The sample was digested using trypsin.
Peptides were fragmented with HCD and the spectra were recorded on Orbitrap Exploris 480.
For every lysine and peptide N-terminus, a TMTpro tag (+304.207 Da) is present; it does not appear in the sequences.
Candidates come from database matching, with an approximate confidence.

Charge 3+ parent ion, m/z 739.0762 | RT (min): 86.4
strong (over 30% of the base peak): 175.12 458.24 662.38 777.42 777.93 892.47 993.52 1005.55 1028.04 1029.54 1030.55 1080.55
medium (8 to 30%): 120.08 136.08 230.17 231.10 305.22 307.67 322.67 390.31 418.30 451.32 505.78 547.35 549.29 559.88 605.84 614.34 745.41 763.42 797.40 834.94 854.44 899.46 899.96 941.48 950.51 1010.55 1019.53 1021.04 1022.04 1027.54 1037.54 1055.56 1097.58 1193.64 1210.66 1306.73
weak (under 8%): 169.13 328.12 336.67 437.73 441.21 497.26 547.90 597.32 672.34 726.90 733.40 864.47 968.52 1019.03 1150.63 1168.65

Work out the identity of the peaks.
y1 +R 175.12; y4 +PGE 458.24; y5 +R 614.34; y5²⁺ 307.67; y9 1010.55; y9²⁺ 505.78; y10 +S 1097.58; y10²⁺ 549.29; y11 +I 1210.66; y11²⁺ 605.84; y13²⁺ +EI 726.90; y14²⁺ +T 777.42; y15²⁺ +D 834.94; y16²⁺ +E 899.46; b1 +I 418.30; b2 +E 547.35; b3 +D 662.38; b4 +T 763.42; b5 +E 892.47; b6 +I 1005.55; y4-NH3 441.21; y5-NH3 597.32; y7-NH3 797.40; y9-NH3 993.52; y9-NH3²⁺ 497.26; y10-NH3 1080.55; y11-NH3 1193.64; y12-NH3 1306.73; b4-H2O 745.41; a1 390.31; a5 864.47; prec-NH3³⁺ 733.40; internal TE 231.10; whole tag 305.22; y14²⁺ iso1 777.93; y16²⁺ iso1 899.96

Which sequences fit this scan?
- IEDTEIISPVAERPGER - almost certain, 99%

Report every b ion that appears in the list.
b1, b2, b3, b4, b5 and b6.

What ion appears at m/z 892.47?
Identity of m/z 892.47: b5 - the first 5 residues (IEDTE), charge 1+.